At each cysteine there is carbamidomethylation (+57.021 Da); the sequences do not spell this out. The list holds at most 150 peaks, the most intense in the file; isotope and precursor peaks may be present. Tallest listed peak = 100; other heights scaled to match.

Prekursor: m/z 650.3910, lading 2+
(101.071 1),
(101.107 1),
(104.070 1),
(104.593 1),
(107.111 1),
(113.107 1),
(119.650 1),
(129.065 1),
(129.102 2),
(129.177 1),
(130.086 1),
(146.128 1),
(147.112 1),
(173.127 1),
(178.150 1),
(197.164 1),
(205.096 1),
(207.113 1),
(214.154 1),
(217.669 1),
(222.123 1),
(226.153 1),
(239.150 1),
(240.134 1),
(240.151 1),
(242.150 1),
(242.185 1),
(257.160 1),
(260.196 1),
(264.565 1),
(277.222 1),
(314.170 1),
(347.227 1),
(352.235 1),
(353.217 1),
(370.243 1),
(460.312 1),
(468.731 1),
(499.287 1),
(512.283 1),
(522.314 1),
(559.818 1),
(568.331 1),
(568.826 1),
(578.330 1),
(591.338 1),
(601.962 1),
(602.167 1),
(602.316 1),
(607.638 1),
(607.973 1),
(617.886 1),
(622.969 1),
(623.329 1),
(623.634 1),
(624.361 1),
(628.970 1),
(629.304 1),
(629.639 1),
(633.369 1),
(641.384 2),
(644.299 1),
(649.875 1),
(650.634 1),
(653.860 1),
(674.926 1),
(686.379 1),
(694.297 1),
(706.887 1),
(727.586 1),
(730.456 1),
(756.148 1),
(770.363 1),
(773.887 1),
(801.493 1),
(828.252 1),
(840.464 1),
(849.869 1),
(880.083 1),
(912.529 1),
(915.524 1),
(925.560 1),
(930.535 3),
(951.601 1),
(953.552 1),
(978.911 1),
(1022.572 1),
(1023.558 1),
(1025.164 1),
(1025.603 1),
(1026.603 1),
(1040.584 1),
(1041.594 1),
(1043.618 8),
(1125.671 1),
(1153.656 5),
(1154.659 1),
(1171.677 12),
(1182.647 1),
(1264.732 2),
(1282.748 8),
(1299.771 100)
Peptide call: KQLEANRLSLK
Confidence: 0.99
Mods: none
Share of listed intensity explained: 89%
Backbone bonds with an ion: 9 of 10
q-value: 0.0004
Measured neutral mass: 1298.767 Da
Labelled peaks:
147.112,y_1
260.196,y_2
347.227,y_3
460.312,y_4
730.456,y_6
801.493,y_7
930.535,y_8
1043.618,y_9
522.314,y_9++
1171.677,y_10
257.160,b_2
370.243,b_3
499.287,b_4
840.464,b_7
953.552,b_8
1040.584,b_9
1153.656,b_10
129.102,y_1-H2O
130.086,y_1-NH3
242.185,y_2-H2O
912.529,y_8-H2O
1025.603,y_9-H2O
239.150,b_2-H2O
240.134,b_2-NH3
352.235,b_3-H2O
353.217,b_3-NH3
1022.572,b_9-H2O
1023.558,b_9-NH3
512.283,b_9-NH3++
568.331,b_10-H2O++
568.826,b_10-NH3++
101.107,a_1
925.560,a_8
1125.671,a_10
641.384,prec-H2O++
1299.771,prec
314.170,internal-LEA
101.071,Imm-Q
240.151,b_2-H2O isotope
1026.603,y_9-H2O isotope
1041.594,b_9 isotope
1154.659,b_10 isotope

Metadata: The sample was prepared from Homo sapiens. Immunopeptidomics of the Jurkat T-cell leukemia line, in which HLA class I peptides were isolated after cell lysis with different detergents at concentrations above or below their critical micelle concentration. The data serve to test a computational pipeline that refines peptide-spectrum assignment using the HLA allele binding specificities of the cell line. Sample details: strain: Jurkat; material: cells; health: T-cell acute lymphoblastic leukemia; treatment: lysis with Triton X-100; dose: 0.113% (w/v); detergent concentration: high relative to critical micelle concentration; extract: HLA class I immunoprecipitation (W6/32); fraction: pooled odd fractions. These are peptides measured without any protease digest. The data come from Orbitrap Fusion Lumos.